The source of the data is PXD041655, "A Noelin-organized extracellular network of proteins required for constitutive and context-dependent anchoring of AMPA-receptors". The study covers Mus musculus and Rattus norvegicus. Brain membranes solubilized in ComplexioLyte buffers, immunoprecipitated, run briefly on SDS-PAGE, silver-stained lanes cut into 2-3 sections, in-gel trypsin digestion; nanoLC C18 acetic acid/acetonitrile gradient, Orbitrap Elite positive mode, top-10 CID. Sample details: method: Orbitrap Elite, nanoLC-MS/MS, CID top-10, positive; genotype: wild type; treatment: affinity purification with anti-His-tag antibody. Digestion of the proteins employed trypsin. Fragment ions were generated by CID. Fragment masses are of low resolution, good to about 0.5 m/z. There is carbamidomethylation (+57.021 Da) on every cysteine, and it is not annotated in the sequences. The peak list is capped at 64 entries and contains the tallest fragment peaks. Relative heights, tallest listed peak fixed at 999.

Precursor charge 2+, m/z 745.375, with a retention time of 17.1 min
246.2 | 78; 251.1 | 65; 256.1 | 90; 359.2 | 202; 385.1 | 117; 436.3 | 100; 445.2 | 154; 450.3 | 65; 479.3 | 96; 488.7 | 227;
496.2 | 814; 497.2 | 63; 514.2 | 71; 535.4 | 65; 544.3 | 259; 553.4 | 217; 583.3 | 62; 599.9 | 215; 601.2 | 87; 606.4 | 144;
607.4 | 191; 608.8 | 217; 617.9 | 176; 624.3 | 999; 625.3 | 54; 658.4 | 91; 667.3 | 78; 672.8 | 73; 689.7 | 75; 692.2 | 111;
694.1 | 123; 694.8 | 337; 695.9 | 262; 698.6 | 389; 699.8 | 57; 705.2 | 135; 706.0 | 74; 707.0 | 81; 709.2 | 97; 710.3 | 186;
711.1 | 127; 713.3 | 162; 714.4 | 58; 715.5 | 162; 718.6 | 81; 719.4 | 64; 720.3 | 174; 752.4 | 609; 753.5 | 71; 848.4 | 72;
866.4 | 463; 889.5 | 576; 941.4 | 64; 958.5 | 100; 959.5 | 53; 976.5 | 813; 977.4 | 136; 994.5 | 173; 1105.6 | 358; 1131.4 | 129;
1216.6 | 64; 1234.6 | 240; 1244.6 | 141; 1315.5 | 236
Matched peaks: 624.3 y5, 496.2 y4, 976.5 y8, 752.4 y6, 889.5 y7, 866.4 b7, 1105.6 y9, 544.3 y9-18^2, 1234.6 y10, 1315.5 b11, 488.7 y8^2 or b8-18^2, 608.8 y10-18^2, 553.4 y9^2, 359.2 y3, 607.4 y5-17, 710.3 a6, 617.9 y10^2, 720.3 b6-18, 994.5 b8, 445.2 y7^2, 606.4 y5-18, 1244.6 b10, 1131.4 b9, 385.1 b3, 958.5 y8-18, 658.4 b11^2 or y11-18^2, 256.1 b2, 601.2 b5, 667.3 y11^2, 246.2 y2, 848.4 b7-18, 753.5 y6 isotope, 514.2 b4, 625.3 y5 isotope
Potential peptides:
  [+27.9949]-QVEESHKQHLAR, highly likely, 90%
Calculated mass: 1488.7433 Da; Intensity explained: 71%; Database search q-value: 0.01; Stretches of unproven order: none